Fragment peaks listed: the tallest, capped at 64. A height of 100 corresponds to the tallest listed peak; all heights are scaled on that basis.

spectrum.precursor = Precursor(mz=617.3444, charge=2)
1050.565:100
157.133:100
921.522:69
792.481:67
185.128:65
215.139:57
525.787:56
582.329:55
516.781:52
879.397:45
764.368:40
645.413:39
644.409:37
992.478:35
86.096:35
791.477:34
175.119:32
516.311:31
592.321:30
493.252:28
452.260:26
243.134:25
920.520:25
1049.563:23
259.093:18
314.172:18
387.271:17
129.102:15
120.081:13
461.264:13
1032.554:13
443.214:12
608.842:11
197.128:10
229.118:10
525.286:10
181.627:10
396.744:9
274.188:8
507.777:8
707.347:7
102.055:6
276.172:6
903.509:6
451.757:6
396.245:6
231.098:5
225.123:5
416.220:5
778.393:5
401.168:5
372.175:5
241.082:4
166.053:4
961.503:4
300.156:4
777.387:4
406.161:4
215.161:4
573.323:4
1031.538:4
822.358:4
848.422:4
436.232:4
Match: ALEEFKELVR
Certainty: very strong, 99%
PTMs: none | Precursor error: -1.8 ppm | Intensity explained: 34% | Bonds covered: 8 of 9 | Observed mass: 1232.674 Da
Ions assigned: y1 +R at 175.119, y2 +V at 274.188, y3 +L at 387.271, y4 +E at 516.311, y5 +K at 644.409, y6 +F at 791.477, y6^2 at 396.245, y7 +E at 920.520, y8 +E at 1049.563, y8^2 at 525.286, b2 +AL at 185.128, b3 +E at 314.172, b4 +E at 443.214, y7-H2O^2 at 451.757, a2 at 157.133, internal LEE at 372.175, internal EEF at 406.161, L/I immonium at 86.096, E immonium at 102.055, F immonium at 120.081

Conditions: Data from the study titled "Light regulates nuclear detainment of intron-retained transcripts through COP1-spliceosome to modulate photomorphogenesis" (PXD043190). Sample source (organism): Arabidopsis thaliana. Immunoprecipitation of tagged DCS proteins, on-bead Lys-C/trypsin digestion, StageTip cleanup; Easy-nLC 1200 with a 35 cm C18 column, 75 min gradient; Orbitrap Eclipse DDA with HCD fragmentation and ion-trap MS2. Experimental condition: genotype: DCS1 overexpression (YFP tag); treatment: immunoprecipitation bait DCS1 (YFP tag). Digestion of the proteins employed trypsin. Precursor fragmentation: HCD.